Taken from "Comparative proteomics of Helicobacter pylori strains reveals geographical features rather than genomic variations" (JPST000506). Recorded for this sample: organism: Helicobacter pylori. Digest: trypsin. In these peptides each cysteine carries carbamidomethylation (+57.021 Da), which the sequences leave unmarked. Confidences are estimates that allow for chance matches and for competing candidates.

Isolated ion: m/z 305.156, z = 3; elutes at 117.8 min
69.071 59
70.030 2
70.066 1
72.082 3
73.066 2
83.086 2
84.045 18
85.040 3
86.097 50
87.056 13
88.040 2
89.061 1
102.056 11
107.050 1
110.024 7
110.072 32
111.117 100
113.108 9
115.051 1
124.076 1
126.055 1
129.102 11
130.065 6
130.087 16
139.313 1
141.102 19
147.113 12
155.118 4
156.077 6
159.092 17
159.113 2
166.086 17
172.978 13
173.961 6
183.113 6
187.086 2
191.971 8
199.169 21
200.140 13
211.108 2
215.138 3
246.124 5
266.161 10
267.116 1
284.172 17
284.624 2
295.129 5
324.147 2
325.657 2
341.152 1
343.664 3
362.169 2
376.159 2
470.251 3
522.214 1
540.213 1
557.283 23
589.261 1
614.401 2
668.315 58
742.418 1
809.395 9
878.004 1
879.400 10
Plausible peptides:
1) NLESWHK [95%]
PTMs: none
Monoisotopic mass: 912.4454 Da
Intensity explained: 46%
Bond coverage: 5 of 6
Protein match: 5'-nucleotidase SurE (surE, A0AAE7P4F1)
Position in protein: 257-263
Protein's organism: Helicobacter pylori
Measured neutral mass: 912.446 Da
Residues whose order the peaks leave open: N1-L2
Peak assignments:
84.045: E-H2O immonium
86.097: L/I immonium
87.056: a1
102.056: E immonium
110.072: H immonium
129.102: y1-H2O
130.087: y1-NH3
147.113: y1
159.092: W immonium
200.140: a2
211.108: b2-NH3
266.161: y2-H2O
284.172: y2
343.664: y5 2+
470.251: y3
557.283: y4
668.315: y5-H2O